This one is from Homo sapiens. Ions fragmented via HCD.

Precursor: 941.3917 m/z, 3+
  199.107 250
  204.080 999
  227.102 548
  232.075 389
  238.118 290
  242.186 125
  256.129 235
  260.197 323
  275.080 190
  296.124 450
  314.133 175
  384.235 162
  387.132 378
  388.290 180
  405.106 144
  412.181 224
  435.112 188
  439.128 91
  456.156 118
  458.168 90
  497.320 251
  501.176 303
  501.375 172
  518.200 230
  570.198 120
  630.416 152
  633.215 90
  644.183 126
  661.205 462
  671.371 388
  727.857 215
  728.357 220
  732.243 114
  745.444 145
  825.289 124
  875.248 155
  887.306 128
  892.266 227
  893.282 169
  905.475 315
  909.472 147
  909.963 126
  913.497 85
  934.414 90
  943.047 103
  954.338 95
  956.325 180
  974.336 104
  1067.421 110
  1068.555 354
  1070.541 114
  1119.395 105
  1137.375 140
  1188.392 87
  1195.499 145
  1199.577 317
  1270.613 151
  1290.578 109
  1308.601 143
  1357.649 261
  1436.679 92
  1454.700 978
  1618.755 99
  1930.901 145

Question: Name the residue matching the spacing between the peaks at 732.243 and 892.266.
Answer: Delta = 160.023; match: cysteine (C) with carbamidomethylation (residue mass 160.031).

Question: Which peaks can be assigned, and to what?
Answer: 260.197 = y(2) +LK, 388.290 = y(3) +K, 501.375 = y(4) +L, 630.416 = y(5) +E, 745.444 = y(6) +D, 905.475 = y(7) +C[Carbamidomethyl], 1199.577 = y(9) +MY, 1270.613 = y(10) +A, 1357.649 = y(11) +S, 1454.700 = y(12) +P, 727.857 = y(12)²⁺, 1930.901 = y(16), 232.075 = b(2) +C[Carbamidomethyl]A, 458.168 = b(4) +PE, 732.243 = b(6) +C[Carbamidomethyl]N, 892.266 = b(7) +C[Carbamidomethyl], 242.186 = y(2)-H2O, 1436.679 = y(12)-H2O, 875.248 = b(7)-NH3, 204.080 = a(2), 199.107 = internal-PE-CO, 227.102 = internal-PE, 238.118 = internal-PSA-H2O, 256.129 = internal-PSA, 275.080 = internal-C[Carbamidomethyl]N, 296.124 = internal-PES-H2O, 314.133 = internal-PES, 387.132 = internal-PEC[Carbamidomethyl], 405.106 = internal-C[Carbamidomethyl]DE, 435.112 = internal-C[Carbamidomethyl]NC[Carbamidomethyl], 439.128 = internal-YC[Carbamidomethyl]D, 501.176 = internal-PEC[Carbamidomethyl]N, 661.205 = internal-PEC[Carbamidomethyl]NC[Carbamidomethyl], 728.357 = y(12)²⁺ M+1

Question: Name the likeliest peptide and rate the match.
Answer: C[Carbamidomethyl]APEC[Carbamidomethyl]NC[Carbamidomethyl]PESYPSAMYC[Carbamidomethyl]DELKLK
Confidence: 99%
Also possible: none

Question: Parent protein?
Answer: Lumican (LUM, P51884), residues 37 to 59.

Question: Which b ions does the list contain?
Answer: b2, b4, b6 and b7.